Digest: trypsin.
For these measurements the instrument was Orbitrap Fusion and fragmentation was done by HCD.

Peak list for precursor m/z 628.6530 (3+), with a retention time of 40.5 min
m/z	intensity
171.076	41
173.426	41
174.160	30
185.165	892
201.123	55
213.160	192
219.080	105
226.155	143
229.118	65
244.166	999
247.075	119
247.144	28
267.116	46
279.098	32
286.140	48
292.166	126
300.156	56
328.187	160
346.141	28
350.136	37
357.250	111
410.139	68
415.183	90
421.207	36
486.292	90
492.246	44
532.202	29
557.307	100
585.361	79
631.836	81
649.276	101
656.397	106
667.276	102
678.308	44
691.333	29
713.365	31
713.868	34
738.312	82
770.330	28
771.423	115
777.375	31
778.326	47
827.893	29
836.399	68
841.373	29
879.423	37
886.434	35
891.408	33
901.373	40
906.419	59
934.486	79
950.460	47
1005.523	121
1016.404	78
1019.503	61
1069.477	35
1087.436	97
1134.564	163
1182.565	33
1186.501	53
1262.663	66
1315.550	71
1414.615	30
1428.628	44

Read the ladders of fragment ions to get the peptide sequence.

A neutral mass of 1882.937 Da follows from the precursor at m/z 628.6530 with charge 3+.

Series: y; read from: C-terminus; start: water plus a proton (19.018):
y2 244.166: +225.148 = possibly K + P
y3 357.250: +113.084 = L/I
y4 486.292: +129.042 = E
y5 585.361: +99.069 = V
y6 656.397: +71.036 = A
y7 771.423: +115.026 = D
y8 934.486: +163.063 = Y
y9 1005.523: +71.037 = A
y10 1134.564: +129.041 = E
y11 1262.663: +128.099 = K
Gap between the last y ion and the whole peptide (MH+): 621.28 = a stretch that the mass alone does not identify

The b series goes from the N-terminus, and its starting value is a proton (1.007):
b2 213.160: +212.153 = possibly L/I + V
b3 328.187: +115.027 = D
b? 879.423: +551.236 = a stretch that the mass alone does not identify
b? 950.460: +71.037 = A

Across the two ladders, b 328.187 to the complement of y 1262.663: 294.10 = possibly F + M(+15.99), or M + Y

Together the steps give <212.153>D<294.10>KEAYDAVEL<225.148>, with each open stretch written as its mass. I and L are not distinguished.

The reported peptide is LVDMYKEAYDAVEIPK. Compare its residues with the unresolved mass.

- LV: calculated 212.152, observed 212.153
- MY: calculated 294.104, observed 294.10
- PK: calculated 225.148, observed 225.148
The whole peptide comes to 1882.939 Da, against 1882.937 measured.

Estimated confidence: 0.99
Assigned peaks:
- a2, 185.165
- int. VE-CO, 201.123
- b2, 213.160
- int. DM-CO, 219.080
- y2-H2O, 226.155
- int. VE, 229.118
- y2, 244.166
- int. DM, 247.075
- int. YD, 279.098
- int. DAV, 286.140
- int. YK, 292.166
- int. AVE, 300.156
- b3, 328.187
- int. VDM, 346.141
- int. AYD, 350.136
- y3, 357.250
- int. DMY, 410.139
- int. DAVE, 415.183
- int. YKE, 421.207
- y4, 486.292
- int. YKEA, 492.246
- y5, 585.361
- y11++, 631.836
- y6, 656.397
- y12++, 713.365
- y12++ iso1, 713.868
- y7, 771.423
- y14-NH3++, 827.893
- y14++, 836.399
- b7, 879.423
- y8, 934.486
- b8, 950.460
- y9, 1005.523
- y10, 1134.564
- y11, 1262.663